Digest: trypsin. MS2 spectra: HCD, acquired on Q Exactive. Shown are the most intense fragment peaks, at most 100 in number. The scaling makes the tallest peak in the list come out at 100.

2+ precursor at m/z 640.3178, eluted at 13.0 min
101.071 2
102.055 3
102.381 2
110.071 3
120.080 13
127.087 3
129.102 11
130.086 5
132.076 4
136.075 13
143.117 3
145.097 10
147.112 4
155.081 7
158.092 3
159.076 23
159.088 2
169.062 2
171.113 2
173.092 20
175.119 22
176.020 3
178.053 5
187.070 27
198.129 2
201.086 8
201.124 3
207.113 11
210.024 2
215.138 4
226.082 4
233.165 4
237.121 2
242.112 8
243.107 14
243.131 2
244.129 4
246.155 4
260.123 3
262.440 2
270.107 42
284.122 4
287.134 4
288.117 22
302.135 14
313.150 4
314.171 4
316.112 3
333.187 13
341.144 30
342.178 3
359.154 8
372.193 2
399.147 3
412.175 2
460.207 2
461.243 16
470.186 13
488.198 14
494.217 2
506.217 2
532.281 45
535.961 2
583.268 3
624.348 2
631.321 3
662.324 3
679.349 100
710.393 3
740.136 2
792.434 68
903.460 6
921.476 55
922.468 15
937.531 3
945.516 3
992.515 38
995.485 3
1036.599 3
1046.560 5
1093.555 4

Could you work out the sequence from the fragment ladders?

The precursor sits at m/z 640.3178 with charge 2+, so the neutral mass is 1278.621 Da.

y series from the C-terminal end, starting value H2O + H+ (19.018):
y1 175.119: +156.101 = R
y2 246.155: +71.036 = A
y3 333.187: +87.032 = S
y4 461.243: +128.056 = Q
y5 532.281: +71.038 = A
y6 679.349: +147.068 = F
y7 792.434: +113.085 = L/I
y8 921.476: +129.042 = E
y9 992.515: +71.039 = A
y10 1093.555: +101.040 = T
Remaining mass between the last y ion and MH+: 186.07 = a mass that would fit W, or A + D, or E + G

Reading the b ions from the N-terminus, with a proton (1.007) as the start:
b? 187.070: +186.063 = a mass that would fit W, or A + D, or E + G
b? 288.117: +101.047 = T
b? 359.154: +71.037 = A
b? 488.198: +129.044 = E

Putting the steps together: <gap 186.063>TAELFAQSAR. This is not a full sequence. Read L as L or I.

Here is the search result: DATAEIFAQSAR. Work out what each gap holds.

DA weighs 186.064, for the gap of 186.063.
The whole peptide comes to 1278.620 Da, against 1278.621 measured.

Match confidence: near certain
Interpreted peaks:
679.349,y(6)+
792.434,y(7)+
921.476,y(8)+
532.281,y(5)+
270.107,b(3)-H2O+
992.515,y(9)+
341.144,b(4)-H2O+
187.070,b(2)+
159.076,a(2)+
288.117,b(3)+
175.119,y(1)+
173.092,internal AT
461.243,y(4)+
488.198,b(5)+
302.135,internal TAE
333.187,y(3)+
470.186,b(5)-H2O+
120.080,immonium F
145.097,internal AT-CO
201.086,internal AE
359.154,b(4)+
155.081,internal AT-H2O
903.460,y(8)-H2O+
215.138,internal EI-CO
1093.555,y(10)+
246.155,y(2)+
244.129,internal ATA
284.122,internal TAE-H2O
287.134,internal AQS
314.171,internal AEI
583.268,b(6)-H2O+
260.123,a(3)+
662.324,y(6)-NH3+
102.055,immonium E
158.092,y(1)-NH3+
169.062,b(2)-H2O+
101.071,immonium Q
243.131,internal EI